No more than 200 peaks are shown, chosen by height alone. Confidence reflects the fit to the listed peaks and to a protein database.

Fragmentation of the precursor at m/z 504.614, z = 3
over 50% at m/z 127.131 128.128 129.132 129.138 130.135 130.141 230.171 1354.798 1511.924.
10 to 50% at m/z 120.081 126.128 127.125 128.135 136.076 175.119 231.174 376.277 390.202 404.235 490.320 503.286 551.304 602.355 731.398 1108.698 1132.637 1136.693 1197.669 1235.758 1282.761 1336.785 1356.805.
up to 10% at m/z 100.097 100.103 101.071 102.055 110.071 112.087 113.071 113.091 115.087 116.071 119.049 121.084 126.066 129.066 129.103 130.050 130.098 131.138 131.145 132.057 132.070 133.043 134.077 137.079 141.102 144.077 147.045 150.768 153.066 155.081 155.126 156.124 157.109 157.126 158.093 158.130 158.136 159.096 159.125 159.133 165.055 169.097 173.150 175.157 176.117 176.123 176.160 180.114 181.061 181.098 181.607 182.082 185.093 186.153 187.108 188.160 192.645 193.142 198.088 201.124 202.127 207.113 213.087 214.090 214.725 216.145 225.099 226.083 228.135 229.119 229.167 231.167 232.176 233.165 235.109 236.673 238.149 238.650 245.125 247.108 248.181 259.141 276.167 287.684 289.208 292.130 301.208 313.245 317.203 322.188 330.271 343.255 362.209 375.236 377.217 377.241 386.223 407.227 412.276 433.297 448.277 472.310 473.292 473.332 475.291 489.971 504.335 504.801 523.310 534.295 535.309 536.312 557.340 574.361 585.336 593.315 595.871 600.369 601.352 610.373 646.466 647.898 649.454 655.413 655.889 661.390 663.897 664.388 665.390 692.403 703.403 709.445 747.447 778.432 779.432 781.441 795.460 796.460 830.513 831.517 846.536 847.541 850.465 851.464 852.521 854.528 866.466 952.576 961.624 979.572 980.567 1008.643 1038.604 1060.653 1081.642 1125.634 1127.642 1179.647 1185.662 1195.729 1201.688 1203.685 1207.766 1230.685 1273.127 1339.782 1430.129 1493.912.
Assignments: 376.277 -> y1 | 490.320 -> y2 | 781.441 -> y4 | 390.202 -> b1 | 602.355 -> b3 | 731.398 -> b4 | 472.310 -> y2-H2O | 473.292 -> y2-NH3 | 600.369 -> y3-H2O | 601.352 -> y3-NH3 | 362.209 -> a1 | 475.291 -> a2 | 574.361 -> a3 | 703.403 -> a4 | 101.071 -> imm Q | 102.055 -> imm E | 133.043 -> imm C(cam) | 136.076 -> imm Y | 230.171 -> cleaved tag | 126.128 -> tag reporter | 127.125 -> tag reporter | 127.131 -> tag reporter | 128.128 -> tag reporter | 128.135 -> tag reporter | 129.132 -> tag reporter | 129.138 -> tag reporter | 130.135 -> tag reporter | 130.141 -> tag reporter | 131.138 -> tag reporter | 131.145 -> tag reporter | 137.079 -> imm Y isotope | 231.174 -> cleaved tag isotope | 232.176 -> cleaved tag 2nd isotope
Candidates: {"[TMT6plex]-C[Carbamidomethyl]IVEYQNK[TMT6plex]": "95%"}
Modifications: a TMT 6/10/11-plex tag on the N-terminus, carbamidomethylation on C1 and a TMT 6/10/11-plex tag on K8
Theoretical neutral mass: 1510.8219 Da
Share of listed intensity explained: 52%
Backbone bonds with an ion: 5 of 7
Protein: SS18-like protein 2 (SS18L2, Q9UHA2)
Taxon: Homo sapiens

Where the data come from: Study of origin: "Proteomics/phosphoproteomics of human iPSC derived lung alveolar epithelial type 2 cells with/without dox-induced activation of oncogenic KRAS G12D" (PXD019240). The sample is from Homo sapiens. The sample: strain: iPSC line with NKX2-1 GFP and SFTPC tdTomato reporters; material: iPSC-derived alveolar epithelial type 2 cells; genotype: doxycycline-inducible KRAS G12D in AAVS1; extract: whole proteome; tmt mix: doxycycline vs vehicle. The protease here was trypsin. Data acquired on Q Exactive HF-X. Peaks come from MaxQuant's processed lists, in which most multiply charged fragments are given as 1+.